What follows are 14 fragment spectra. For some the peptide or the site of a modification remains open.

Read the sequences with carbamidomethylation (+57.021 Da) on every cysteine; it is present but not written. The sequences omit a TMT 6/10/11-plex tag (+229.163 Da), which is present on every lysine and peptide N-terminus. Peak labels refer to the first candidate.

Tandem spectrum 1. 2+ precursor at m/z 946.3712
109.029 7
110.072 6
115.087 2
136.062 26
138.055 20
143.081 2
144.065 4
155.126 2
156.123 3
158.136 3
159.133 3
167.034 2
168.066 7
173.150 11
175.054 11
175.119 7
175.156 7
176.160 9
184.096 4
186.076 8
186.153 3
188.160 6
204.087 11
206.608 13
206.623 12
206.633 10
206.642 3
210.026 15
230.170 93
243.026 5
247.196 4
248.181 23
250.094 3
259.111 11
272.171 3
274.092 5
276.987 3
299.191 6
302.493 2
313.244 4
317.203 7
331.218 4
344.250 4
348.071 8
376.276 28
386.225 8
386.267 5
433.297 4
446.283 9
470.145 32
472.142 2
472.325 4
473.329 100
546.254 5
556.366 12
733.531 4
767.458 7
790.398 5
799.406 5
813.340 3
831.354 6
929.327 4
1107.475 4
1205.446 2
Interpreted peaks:
m/z 376.276: y1 +K
m/z 473.329: y2 +P
m/z 317.203: b1 +S
m/z 556.366: y3-98
m/z 767.458: y5-98
m/z 386.225: b2-98
m/z 546.254: b3-98
m/z 929.327: b6-98
m/z 230.170: tag ion
Best candidate: SS(+79.97)CSS(+79.97)EPNT(+79.97)PK
Estimated confidence: about even
Not ruled out: SS(+79.97)CS(+79.97)SEPNT(+79.97)PK - less likely; S(+79.97)SCSS(+79.97)EPNT(+79.97)PK - less likely; S(+79.97)SCS(+79.97)SEPNT(+79.97)PK - less likely
The fragments leave the site open.

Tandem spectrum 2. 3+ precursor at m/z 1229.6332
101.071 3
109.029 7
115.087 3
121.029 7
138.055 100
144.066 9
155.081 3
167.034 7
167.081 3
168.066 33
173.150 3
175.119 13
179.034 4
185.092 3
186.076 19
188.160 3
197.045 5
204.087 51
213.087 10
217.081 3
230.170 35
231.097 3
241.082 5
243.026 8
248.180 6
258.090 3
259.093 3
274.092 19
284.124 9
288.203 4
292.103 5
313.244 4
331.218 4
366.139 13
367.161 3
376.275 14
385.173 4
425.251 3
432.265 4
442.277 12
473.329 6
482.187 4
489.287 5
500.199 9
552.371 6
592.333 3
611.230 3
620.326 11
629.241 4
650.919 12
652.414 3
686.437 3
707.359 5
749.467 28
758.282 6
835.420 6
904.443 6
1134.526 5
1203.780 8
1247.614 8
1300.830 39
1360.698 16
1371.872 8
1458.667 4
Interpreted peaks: no assignments
Best candidate: unidentified

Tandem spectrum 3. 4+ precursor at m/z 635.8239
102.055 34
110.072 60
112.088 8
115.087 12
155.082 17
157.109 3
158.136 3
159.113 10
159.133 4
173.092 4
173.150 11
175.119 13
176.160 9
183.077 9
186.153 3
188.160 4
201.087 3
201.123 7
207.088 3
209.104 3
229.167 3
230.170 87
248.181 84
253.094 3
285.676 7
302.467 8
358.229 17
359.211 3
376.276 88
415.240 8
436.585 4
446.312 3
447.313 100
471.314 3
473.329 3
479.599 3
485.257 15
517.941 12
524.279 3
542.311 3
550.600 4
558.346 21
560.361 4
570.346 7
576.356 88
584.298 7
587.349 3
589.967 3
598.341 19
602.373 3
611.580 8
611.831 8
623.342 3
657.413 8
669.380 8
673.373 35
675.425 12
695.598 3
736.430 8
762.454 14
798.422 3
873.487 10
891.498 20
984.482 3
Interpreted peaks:
m/z 376.276: y1 +K
m/z 447.313: y2 +A
m/z 576.356: y3 +E
m/z 675.425: y4 +V
m/z 762.454: y5 +S
m/z 891.498: y6 +E
m/z 358.229: b1 +Q
m/z 471.314: b2 +I
m/z 558.346: b3 +S
m/z 673.373: b4 +D
m/z 415.240: b5^2+ +R
m/z 550.600: b12^3+
m/z 657.413: y4-18
m/z 873.487: y6-18
m/z 155.082: int. GP
m/z 173.092: int. EA-28
m/z 183.077: int. EA-18
m/z 201.087: int. EA
m/z 201.123: int. IS
m/z 102.055: immonium E
m/z 112.088: immonium R-17
m/z 230.170: tag ion
Best candidate: QISDRGPVRS(+79.97)EDESVEAK
Estimated confidence: more likely than not
Not ruled out: QISDRGPVRSEDES(+79.97)VEAK - less likely
The fragments leave the site open.

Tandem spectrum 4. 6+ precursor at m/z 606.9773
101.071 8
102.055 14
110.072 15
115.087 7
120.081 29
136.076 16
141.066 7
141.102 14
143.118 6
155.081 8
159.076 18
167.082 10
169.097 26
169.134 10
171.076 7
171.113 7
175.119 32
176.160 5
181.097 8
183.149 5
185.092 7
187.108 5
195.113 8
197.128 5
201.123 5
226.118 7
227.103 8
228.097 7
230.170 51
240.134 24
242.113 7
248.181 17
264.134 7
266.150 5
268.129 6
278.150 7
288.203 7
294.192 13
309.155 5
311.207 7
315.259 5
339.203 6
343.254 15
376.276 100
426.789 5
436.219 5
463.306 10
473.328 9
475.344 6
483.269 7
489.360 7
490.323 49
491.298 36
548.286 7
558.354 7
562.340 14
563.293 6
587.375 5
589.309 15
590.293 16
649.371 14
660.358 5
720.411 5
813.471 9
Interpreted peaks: no assignments
Best candidate: none found

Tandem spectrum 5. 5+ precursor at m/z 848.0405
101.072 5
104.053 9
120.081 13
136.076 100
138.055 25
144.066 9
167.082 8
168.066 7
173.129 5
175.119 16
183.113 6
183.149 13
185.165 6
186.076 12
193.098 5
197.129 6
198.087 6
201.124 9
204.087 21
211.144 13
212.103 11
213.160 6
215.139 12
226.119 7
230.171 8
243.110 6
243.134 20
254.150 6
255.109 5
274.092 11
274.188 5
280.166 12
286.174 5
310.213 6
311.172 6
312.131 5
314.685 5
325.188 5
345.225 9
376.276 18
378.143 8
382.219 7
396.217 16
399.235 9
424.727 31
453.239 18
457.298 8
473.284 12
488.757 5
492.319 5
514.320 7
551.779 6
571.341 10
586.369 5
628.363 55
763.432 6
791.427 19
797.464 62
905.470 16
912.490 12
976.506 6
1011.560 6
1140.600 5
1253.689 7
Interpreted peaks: no assignments
Best candidate: unassigned

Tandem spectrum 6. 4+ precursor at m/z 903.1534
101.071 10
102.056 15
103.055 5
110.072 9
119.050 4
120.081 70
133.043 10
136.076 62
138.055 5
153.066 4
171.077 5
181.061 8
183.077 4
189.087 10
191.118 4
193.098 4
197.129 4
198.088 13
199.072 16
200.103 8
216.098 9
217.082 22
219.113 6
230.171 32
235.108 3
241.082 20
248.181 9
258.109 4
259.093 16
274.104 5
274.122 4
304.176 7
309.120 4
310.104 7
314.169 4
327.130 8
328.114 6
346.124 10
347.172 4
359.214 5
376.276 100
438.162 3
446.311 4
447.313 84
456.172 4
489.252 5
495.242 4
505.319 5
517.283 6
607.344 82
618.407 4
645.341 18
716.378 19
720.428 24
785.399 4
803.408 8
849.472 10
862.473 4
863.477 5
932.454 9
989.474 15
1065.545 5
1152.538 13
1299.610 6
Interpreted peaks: no assignments
Best candidate: no confident match

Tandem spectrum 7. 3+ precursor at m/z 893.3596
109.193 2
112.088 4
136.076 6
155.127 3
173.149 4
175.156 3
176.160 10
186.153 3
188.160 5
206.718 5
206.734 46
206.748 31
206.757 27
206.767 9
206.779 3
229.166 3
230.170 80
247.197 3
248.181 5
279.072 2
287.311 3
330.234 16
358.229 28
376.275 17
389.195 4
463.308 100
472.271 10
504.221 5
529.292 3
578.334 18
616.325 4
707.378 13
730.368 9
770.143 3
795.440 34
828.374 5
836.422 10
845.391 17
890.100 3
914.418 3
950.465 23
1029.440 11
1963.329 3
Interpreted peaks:
m/z 376.275: y1 +K
m/z 463.308: y2 +S
m/z 578.334: y3 +D
m/z 707.378: y4 +E
m/z 836.422: y5 +E
m/z 950.465: y6 +N
m/z 358.229: b1 +Q
m/z 472.271: b2 +N
m/z 529.292: b3 +G
m/z 616.325: b4 +S
m/z 730.368: b5 +N
m/z 845.391: b6 +D
m/z 828.374: b6-17
m/z 914.418: b7-98
m/z 1029.440: b8-98
m/z 330.234: a1
m/z 112.088: immonium R-17
m/z 136.076: immonium Y
m/z 230.170: tag ion
Best candidate: QNGSNDS(+79.97)DRYS(+79.97)DNEEDSK
Estimated confidence: more likely than not
Not ruled out: QNGSNDS(+79.97)DRY(+79.97)SDNEEDSK - less likely
The fragments leave the site open.

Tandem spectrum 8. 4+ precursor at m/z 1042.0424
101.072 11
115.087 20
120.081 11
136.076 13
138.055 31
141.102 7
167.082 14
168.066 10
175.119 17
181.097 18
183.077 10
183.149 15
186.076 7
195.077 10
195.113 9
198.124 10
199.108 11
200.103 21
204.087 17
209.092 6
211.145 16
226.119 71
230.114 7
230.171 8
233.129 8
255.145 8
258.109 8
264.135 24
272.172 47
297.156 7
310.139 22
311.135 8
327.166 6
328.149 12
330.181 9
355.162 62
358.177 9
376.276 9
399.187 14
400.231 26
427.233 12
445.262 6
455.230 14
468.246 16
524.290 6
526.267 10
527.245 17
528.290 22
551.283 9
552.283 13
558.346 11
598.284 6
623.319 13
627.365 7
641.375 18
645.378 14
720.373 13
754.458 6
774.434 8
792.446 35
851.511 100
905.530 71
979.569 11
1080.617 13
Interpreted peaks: no assignments
Best candidate: no peptide assigned

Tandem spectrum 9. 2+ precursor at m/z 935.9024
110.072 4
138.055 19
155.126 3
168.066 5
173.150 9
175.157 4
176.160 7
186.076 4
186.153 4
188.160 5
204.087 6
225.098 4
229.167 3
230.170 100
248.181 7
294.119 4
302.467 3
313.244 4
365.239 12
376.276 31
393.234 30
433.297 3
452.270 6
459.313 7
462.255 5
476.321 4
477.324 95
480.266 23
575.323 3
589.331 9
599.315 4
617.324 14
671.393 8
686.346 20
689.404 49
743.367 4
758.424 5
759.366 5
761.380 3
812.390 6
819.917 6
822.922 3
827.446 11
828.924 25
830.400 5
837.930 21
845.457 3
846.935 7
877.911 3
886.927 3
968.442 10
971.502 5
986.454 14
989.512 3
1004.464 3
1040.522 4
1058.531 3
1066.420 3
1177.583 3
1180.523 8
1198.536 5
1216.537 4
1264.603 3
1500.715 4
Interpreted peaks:
m/z 376.276: y1 +K
m/z 477.324: y2 +T
m/z 689.404: y4 +PD
m/z 393.234: b1 +Y
m/z 480.266: b2 +S
m/z 617.324: b3 +H
m/z 459.313: y2-18
m/z 575.323: y3-17
m/z 671.393: y4-18
m/z 758.424: y5-98
m/z 845.457: y6-98
m/z 989.512: y8-98
m/z 462.255: b2-18
m/z 599.315: b3-18
m/z 686.346: b4-98
m/z 743.367: b5-98
m/z 830.400: b6-98
m/z 365.239: a1
m/z 452.270: a2
m/z 589.331: a3
m/z 225.098: int. SH
m/z 110.072: immonium H
m/z 230.170: tag ion
Best candidate: YSHS(+79.97)GSSS(+79.97)PDTK
Estimated confidence: more likely than not
Not ruled out: YSHSGS(+79.97)SS(+79.97)PDTK - less likely
The fragments leave the site open.

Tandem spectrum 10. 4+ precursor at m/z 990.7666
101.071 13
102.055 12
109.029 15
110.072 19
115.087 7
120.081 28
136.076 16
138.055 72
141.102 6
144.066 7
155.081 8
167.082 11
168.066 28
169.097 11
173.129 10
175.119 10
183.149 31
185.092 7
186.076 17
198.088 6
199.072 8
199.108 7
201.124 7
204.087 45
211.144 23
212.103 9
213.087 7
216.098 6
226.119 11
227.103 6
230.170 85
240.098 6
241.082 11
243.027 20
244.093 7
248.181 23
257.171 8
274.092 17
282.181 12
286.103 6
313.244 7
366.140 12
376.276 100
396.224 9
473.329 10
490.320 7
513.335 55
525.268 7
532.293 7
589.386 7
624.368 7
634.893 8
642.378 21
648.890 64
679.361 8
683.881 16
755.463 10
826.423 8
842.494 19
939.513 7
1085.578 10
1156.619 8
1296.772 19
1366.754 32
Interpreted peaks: no assignments
Best candidate: unknown

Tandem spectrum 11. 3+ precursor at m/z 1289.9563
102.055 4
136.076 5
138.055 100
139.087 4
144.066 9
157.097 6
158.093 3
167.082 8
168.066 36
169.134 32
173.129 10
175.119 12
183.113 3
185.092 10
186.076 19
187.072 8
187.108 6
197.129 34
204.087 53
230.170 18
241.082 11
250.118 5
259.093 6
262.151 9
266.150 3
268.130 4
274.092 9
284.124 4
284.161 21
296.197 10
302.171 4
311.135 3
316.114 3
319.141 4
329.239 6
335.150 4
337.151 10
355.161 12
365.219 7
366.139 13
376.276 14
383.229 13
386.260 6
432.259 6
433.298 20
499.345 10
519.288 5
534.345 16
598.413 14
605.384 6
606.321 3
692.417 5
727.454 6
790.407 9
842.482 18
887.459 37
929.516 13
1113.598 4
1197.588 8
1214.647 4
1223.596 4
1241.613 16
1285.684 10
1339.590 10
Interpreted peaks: no assignments
Best candidate: unassigned

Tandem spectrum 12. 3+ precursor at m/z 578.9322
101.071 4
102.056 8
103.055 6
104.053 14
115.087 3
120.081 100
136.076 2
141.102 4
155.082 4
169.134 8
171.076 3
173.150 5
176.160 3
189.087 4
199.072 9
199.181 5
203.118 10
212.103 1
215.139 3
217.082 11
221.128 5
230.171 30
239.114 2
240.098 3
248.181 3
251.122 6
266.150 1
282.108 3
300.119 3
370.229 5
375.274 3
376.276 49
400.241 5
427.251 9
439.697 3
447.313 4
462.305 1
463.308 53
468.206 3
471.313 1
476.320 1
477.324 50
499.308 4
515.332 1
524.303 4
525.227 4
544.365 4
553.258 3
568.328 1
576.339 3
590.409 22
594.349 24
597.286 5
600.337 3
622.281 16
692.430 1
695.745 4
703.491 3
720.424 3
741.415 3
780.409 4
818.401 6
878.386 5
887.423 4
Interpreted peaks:
m/z 376.276: y1 +K
m/z 463.308: y2 +S
m/z 594.349: y3 +M
m/z 741.415: y4 +F
m/z 597.286: b3 +S(+79.97)TV
m/z 576.339: y3-18
m/z 400.241: b2-98
m/z 499.308: b3-98
m/z 102.056: immonium E
m/z 104.053: immonium M
m/z 120.081: immonium F
m/z 230.171: tag ion
Best candidate: S(+79.97)TVS(+79.97)ETFMSK
Estimated confidence: less likely
Not ruled out: ST(+79.97)VS(+79.97)ETFMSK - less likely; ST(+79.97)VSET(+79.97)FMSK - less likely; S(+79.97)TVSET(+79.97)FMSK - less likely
The fragments leave the site open.

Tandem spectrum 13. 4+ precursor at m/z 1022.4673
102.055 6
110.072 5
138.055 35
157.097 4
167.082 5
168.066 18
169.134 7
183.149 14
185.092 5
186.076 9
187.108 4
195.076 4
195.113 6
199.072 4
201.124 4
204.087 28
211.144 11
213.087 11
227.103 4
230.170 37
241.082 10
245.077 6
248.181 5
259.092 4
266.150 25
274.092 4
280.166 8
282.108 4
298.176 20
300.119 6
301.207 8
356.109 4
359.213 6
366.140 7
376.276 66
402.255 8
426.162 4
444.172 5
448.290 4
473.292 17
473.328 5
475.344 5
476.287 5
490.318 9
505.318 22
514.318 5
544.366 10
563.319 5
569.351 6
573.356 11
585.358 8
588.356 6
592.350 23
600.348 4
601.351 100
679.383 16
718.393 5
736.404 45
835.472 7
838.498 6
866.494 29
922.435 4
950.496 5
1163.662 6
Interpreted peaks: no assignments
Best candidate: not identified

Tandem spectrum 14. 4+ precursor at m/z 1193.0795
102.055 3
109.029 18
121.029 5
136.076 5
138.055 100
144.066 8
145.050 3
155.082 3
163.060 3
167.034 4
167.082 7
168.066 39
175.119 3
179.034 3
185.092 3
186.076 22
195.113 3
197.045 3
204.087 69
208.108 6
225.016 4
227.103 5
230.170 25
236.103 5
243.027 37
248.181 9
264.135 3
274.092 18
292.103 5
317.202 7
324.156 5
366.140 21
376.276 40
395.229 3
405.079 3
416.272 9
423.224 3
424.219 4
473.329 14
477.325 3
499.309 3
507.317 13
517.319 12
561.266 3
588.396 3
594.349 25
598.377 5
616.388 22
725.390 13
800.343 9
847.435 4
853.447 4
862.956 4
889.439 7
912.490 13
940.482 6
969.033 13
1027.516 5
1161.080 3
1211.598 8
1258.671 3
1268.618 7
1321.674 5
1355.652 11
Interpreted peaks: no assignments
Best candidate: unassigned

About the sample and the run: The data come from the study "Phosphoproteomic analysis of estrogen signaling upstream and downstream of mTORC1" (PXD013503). The sample comes from Homo sapiens. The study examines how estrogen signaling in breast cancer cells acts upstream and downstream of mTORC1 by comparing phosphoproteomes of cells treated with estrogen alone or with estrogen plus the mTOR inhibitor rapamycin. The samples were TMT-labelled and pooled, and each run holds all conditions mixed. The peptides were measured on Q Exactive.